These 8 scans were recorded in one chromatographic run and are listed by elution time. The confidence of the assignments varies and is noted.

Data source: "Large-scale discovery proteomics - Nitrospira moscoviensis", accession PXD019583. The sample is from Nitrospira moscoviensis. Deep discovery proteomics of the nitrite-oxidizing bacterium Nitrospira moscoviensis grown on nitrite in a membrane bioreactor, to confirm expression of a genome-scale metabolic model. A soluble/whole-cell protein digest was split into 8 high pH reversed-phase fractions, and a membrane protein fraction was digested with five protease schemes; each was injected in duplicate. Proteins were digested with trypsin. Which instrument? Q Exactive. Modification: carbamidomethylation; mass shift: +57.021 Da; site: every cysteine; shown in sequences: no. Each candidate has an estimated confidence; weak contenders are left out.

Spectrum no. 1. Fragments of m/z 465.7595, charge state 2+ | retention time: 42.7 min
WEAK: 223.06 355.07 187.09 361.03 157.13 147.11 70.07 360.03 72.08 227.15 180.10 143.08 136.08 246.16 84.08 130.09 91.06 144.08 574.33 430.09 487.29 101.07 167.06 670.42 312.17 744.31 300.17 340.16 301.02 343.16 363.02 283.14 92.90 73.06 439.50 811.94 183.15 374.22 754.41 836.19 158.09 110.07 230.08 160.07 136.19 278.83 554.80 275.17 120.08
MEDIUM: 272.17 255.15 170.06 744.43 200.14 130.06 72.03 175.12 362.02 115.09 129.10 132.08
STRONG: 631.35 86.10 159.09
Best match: WLGSLQAR
Certainty: 99%
Calculated mass: 929.5083 Da; Taxon: Nitrospira moscoviensis; Order not shown by the fragments: L5-Q6
What each peak is:
175.12: y1
246.16: y2
487.29: y4
574.33: y5
631.35: y6
744.43: y7
300.17: b2
158.09: y1-NH3
272.17: a2
86.10: imm L/I
101.07: imm Q
159.09: imm W

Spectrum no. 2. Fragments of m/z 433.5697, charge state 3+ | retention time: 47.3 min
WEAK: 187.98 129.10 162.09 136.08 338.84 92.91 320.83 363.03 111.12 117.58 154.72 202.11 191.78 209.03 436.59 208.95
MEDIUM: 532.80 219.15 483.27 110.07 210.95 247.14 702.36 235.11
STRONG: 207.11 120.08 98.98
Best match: SFVFVYQRPR
Certainty: 60%
Other candidates: something unlisted (confidence 40%)
What each peak is:
483.27: y7^2
532.80: y8^2
235.11: b2
702.36: y5-NH3
207.11: a2
247.14: int FV
120.08: imm F
136.08: imm Y

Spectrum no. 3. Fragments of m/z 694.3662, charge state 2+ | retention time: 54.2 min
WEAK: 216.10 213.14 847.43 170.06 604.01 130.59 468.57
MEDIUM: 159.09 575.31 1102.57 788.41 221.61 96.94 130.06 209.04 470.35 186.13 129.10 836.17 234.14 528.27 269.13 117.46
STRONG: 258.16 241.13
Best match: WVTNVNVLNNSK
Certainty: 90%
Calculated mass: 1386.7256 Da; Taxon: Nitrospira moscoviensis; Order not shown by the fragments: W1-V2, T3-V5, N6-V7, L8-N10, S11-K12
What each peak is:
234.14: y2
575.31: y5
788.41: y7
1102.57: y10
129.10: y1-H2O
258.16: a2
216.10: int TN
159.09: imm W

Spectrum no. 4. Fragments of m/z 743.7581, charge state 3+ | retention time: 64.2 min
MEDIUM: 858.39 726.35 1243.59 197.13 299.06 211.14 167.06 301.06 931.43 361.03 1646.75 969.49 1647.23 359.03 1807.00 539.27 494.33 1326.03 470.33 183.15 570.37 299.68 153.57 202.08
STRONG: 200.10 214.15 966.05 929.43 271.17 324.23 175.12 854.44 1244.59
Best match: AAGVPLIVAINKIDKPGANPDR
Certainty: 90%
Calculated mass: 2228.2641 Da; Taxon: Nitrospira moscoviensis; Order not shown by the fragments: A1-G3, P5-D14, P16-D21
What each peak is:
175.12: y1
726.35: y7
854.44: y8
966.05: y18^2
200.10: b3
324.23: int PLI
494.33: int PLIVA

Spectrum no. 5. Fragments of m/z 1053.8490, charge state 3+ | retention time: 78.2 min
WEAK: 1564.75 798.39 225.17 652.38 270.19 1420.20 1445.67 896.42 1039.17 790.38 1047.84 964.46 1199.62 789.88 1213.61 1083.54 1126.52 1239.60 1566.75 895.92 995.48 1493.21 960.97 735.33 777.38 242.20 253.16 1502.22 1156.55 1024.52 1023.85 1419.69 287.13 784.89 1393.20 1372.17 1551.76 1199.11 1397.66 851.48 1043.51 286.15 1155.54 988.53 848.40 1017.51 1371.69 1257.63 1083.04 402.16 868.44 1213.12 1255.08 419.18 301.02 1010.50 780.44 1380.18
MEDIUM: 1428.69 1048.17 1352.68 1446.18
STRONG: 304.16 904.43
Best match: RLPGVEQAHSCFGRPDIIMFISTQDER
Certainty: 99%
Calculated mass: 3158.5390 Da; Taxon: Nitrospira moscoviensis; Order not shown by the fragments: P3-E6, S10-R14, P15-D16, S22-Q24
What each peak is:
304.16: y2
419.18: y3
735.33: y6
848.40: y7
995.48: y8
1126.52: y9
1239.60: y10
1352.68: y11
1564.75: y13
1445.67: y25^2
1502.22: y26^2
270.19: b2
652.38: b6
780.44: b7
851.48: b8
988.53: b9
798.39: b14^2
904.43: b16^2
960.97: b17^2
1017.51: b18^2
1083.04: b19^2
1156.55: b20^2
1213.12: b21^2
1428.69: b25^2
1493.21: b26^2
286.15: y2-H2O
287.13: y2-NH3
402.16: y3-NH3
253.16: b2-NH3
789.88: b14-NH3^2
895.92: b16-NH3^2
1419.69: b25-H2O^2
1420.20: b25-NH3^2
242.20: a2
1047.84: parent-H2O^3
1048.17: parent-NH3^3
790.38: b14-NH3^2+i
896.42: b16-NH3^2+i
1083.54: b19^2+i
1213.61: b21^2+i
1446.18: y25^2+i

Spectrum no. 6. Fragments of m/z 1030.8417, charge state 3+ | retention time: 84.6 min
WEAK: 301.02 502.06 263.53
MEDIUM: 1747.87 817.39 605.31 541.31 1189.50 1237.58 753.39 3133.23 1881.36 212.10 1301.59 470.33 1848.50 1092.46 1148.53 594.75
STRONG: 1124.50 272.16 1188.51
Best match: SLALQGADILCHPSNLVLPNCPDSM[Oxidation]PVR
Certainty: 60%
Other candidates: something unlisted (confidence 40%)
What each peak is:
605.31: y5
817.39: y7
1188.51: y10
594.75: y10^2
1301.59: y11
272.16: b3
541.31: y5-CH4SO
753.39: y7-CH4SO
1747.87: y16-CH4SO

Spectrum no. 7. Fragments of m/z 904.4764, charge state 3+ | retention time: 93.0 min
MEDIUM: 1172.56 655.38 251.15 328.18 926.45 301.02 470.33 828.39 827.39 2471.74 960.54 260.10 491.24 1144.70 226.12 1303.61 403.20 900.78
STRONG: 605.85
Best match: HLGPIHLLLTDVVMPQMSGPEVAEK
Certainty: 90%
Calculated mass: 2710.4186 Da; Taxon: Nitrospira moscoviensis; Order not shown by the fragments: H1-L2, G3-H6, L7-D11, P15-K25
What each peak is:
1172.56: y11
1303.61: y12
251.15: b2
328.18: b6^2
605.85: b11^2
655.38: b12^2
260.10: int QM

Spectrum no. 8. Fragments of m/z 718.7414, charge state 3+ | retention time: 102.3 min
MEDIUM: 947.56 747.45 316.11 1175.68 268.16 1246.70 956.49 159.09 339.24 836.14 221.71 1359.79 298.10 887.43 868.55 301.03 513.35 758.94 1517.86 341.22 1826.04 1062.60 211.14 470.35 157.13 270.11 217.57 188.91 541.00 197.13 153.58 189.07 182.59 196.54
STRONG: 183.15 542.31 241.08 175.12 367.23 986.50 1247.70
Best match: EEGLPIGVIAIDSIFSPIKR
Certainty: 90%
Calculated mass: 2153.2096 Da; Taxon: Nitrospira moscoviensis; Order not shown by the fragments: E1-G3, L4-V8, S13-I14, F15-S16, P17-K19
What each peak is:
175.12: y1
513.35: y4
747.45: y6
947.56: y8
1062.60: y9
1175.68: y10
1246.70: y11
1359.79: y12
316.11: b3
241.08: b2-H2O
298.10: b3-H2O
268.16: int GLP
339.24: int PIK
341.22: int GVIA
367.23: int PIGV
1247.70: y11+i